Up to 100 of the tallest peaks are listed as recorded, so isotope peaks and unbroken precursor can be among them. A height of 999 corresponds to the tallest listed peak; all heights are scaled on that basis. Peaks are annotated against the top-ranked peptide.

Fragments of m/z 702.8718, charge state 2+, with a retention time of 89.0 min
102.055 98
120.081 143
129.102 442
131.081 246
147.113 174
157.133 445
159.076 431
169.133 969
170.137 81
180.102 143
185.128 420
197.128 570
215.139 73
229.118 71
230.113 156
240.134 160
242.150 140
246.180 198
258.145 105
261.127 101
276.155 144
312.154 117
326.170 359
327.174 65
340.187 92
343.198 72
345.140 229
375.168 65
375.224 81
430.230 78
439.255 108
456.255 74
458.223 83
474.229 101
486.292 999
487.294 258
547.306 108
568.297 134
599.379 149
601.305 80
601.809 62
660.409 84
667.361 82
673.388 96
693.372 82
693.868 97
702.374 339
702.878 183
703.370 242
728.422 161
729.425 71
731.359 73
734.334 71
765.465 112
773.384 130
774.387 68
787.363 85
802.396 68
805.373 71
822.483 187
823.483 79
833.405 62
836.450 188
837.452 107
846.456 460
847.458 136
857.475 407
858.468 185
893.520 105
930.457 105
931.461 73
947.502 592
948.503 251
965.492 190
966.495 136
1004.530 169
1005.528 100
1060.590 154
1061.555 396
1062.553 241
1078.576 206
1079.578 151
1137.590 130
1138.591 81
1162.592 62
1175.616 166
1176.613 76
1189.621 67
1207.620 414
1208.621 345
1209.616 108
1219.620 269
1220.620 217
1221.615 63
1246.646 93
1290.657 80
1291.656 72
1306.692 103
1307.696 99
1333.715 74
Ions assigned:
147.11: y1
547.31: y5
846.46: y8
947.50: y9
1060.59: y10
1175.62: y11
1246.65: y12
159.08: b2
230.11: b3
345.14: b4
458.22: b5
129.10: y1-H2O
131.08: a2
430.23: a5
102.06: imm. E
847.46: y8 13C
948.50: y9 13C
1176.61: y11 13C
Candidate sequences:
1. SAADLTGELGETLK	60%
2. SAADLTGEIGETLK	30%
Measured neutral mass: 1403.729 Da
Probably co-isolated: LAGTGFEEIPIEK (2+, m/z 702.37): b2 185.13, b3 242.15, y2 276.16, b4 343.20, y4 486.29, y5 599.38, y6 728.42, b8 805.37, y8 1004.53, y9 1061.56, y10 1162.59, y11 1219.62, y12 1290.66

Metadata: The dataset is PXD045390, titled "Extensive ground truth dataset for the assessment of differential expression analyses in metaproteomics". A ground-truth metaproteomics dataset built to benchmark statistical methods for differential protein abundance. Six microbes were grown in biological quadruplicate under one or two conditions (temperature, light, medium, or closely related strains) and their peptides were mixed at defined ratios into three background matrices (mouse feces, sterile corn root, gnotobiotic mouse feces), giving 13 mixes of different complexity in quadruplicate; pure cultures were also measured. Proteins were digested with trypsin. Spectra were recorded on Orbitrap Exploris 480 using HCD fragmentation.